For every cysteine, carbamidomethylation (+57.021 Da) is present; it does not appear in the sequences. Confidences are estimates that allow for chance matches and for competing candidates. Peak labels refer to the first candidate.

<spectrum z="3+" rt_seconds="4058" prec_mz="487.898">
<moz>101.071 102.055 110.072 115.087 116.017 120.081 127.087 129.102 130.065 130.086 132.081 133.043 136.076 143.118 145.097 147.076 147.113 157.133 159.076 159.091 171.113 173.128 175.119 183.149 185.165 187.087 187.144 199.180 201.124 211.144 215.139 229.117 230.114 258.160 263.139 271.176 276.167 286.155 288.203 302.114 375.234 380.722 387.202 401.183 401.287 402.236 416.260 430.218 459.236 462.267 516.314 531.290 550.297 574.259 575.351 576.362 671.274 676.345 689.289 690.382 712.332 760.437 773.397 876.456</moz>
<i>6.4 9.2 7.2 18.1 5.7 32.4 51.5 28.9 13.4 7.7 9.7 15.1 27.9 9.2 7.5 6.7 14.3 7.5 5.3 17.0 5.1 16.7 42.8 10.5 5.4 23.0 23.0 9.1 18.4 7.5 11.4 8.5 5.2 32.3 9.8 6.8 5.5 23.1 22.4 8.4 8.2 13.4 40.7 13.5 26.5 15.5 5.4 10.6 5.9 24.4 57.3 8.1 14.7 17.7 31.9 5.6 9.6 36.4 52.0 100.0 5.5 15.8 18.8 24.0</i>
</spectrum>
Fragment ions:
y(1): 175.119
y(2): 288.203
y(3): 401.287
y(4): 516.314
y(5): 676.345
y(6): 773.397
y(6)++: 387.202
b(4): 459.236
b(5): 574.259
b(6): 689.289
y(2)-NH3: 271.176
b(6)-H2O: 671.274
imm. C(cam): 133.043
imm. W: 159.091
Proposed sequence: KGSWDDPCDLLR
Match confidence: 99%
Monoisotopic mass: 1460.6718 Da; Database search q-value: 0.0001; Protein match: Ribosomal protein L23A (GL50803_007870, A8BMP6); Residues: 52-63; Precursor neutral mass: 1460.672 Da

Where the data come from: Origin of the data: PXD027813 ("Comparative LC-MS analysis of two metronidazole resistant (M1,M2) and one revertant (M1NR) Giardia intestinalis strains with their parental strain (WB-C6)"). The sample derives from Giardia lamblia ATCC 50803. Experimental condition: material: trophozoite cells; medium: TYI-S-33; strain: WB-C6; genotype: parental, metronidazole sensitive. Digested with trypsin. Spectra were recorded on Q Exactive Plus using HCD fragmentation.